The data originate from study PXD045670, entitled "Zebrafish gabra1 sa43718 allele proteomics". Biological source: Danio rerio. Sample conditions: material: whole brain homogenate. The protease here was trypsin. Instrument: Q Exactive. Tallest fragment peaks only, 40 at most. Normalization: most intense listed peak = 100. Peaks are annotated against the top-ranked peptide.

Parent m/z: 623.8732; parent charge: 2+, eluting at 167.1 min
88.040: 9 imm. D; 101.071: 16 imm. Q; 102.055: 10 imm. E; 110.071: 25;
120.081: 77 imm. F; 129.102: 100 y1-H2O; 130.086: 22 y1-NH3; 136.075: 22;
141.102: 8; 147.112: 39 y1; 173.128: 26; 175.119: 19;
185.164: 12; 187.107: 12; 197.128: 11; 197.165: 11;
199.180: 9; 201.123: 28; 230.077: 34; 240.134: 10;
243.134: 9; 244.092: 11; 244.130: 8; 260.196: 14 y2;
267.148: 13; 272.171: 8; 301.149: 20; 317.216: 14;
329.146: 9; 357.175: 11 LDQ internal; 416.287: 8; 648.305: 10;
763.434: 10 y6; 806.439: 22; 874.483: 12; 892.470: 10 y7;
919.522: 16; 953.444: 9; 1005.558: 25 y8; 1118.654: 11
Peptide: KLLELDQFLK [secure, 99%]
Mass error: -1.1 ppm | Explained intensity: 46% | Cleavages seen: 5 of 9 | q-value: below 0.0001 | Organism: Danio rerio